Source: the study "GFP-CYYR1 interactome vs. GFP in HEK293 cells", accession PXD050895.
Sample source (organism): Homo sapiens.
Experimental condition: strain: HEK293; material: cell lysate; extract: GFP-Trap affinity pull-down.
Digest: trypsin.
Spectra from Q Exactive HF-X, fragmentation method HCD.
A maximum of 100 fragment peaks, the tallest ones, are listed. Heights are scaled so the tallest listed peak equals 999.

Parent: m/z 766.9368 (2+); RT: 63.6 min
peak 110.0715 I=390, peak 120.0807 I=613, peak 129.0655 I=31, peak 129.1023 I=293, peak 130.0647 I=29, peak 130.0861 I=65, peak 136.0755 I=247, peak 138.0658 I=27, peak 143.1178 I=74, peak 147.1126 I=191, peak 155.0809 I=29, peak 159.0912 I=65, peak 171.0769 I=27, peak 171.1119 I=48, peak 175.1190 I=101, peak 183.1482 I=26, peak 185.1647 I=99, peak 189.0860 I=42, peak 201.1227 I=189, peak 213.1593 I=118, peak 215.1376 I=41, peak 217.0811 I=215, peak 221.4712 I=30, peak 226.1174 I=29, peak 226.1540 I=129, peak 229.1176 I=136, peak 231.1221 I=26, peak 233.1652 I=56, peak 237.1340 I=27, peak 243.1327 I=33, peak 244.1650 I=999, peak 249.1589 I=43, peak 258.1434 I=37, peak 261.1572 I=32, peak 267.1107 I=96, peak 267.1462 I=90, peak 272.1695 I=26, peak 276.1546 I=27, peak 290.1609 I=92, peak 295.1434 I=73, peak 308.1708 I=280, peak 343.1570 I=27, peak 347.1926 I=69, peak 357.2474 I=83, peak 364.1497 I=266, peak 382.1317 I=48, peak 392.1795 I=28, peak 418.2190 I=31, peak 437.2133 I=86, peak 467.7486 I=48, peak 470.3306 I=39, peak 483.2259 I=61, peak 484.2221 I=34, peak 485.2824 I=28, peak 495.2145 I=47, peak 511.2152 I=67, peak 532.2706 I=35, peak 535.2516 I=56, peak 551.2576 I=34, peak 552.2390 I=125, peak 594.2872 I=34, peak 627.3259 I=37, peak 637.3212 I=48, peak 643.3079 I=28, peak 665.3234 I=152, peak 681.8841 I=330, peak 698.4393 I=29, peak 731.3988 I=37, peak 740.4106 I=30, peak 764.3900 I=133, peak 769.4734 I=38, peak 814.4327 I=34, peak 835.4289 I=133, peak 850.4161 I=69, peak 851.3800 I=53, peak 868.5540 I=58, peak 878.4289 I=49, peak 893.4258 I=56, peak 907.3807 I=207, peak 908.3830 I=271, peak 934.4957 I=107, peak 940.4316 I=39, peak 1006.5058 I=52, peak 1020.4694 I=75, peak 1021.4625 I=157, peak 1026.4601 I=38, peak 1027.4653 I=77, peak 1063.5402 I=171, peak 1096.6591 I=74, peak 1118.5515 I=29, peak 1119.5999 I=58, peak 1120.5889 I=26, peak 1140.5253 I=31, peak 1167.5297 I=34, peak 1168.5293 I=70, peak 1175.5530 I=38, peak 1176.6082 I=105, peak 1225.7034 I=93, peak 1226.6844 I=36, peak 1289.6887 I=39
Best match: AVHEDIVAVELLPK
Estimated confidence: 99%
Modified residues: none
Elemental formula: C70H117N17O21
Error: -1.3 ppm
Bond coverage: 12 of 13
Protein: Exosome complex exonuclease RRP44 (DIS3, Q9Y2L1)
Species: Homo sapiens
Measured neutral mass: 1531.859 Da
Order not shown by the fragments: A1-V2
Fragment annotation: 147.1126 -> y1; 244.1650 -> y2; 357.2474 -> y3; 470.3306 -> y4; 698.4393 -> y6; 769.4734 -> y7; 868.5540 -> y8; 1096.6591 -> y10; 1225.7034 -> y11; 681.8841 -> y12++; 171.1119 -> b2; 308.1708 -> b3; 437.2133 -> b4; 552.2390 -> b5; 665.3234 -> b6; 764.3900 -> b7; 835.4289 -> b8; 418.2190 -> b8++; 934.4957 -> b9; 467.7486 -> b9++; 1063.5402 -> b10; 532.2706 -> b10++; 1176.6082 -> b11; 1289.6887 -> b12; 129.1023 -> y1-H2O; 130.0861 -> y1-NH3; 226.1540 -> y2-H2O; 290.1609 -> b3-H2O; 143.1178 -> a2; 185.1647 -> int(IV-CO); 201.1227 -> int(DI-CO); 213.1593 -> int(IV); 215.1376 -> int(EL-CO); 229.1176 -> int(DI); 237.1340 -> int(VH); 243.1327 -> int(EL); 382.1317 -> int(HED); 495.2145 -> int(HEDI); 110.0715 -> imm(H)
Further peaks fit a co-eluting peptide: TDFFIGGEEGMAEK/2 at m/z 765.84, with 217.0811 -> b2; 276.1546 -> y2; 347.1926 -> y3; 364.1497 -> b3; 511.2152 -> b4; 535.2516 -> y5; 907.3807 -> y9; 1020.4694 -> y10; 1167.5297 -> y11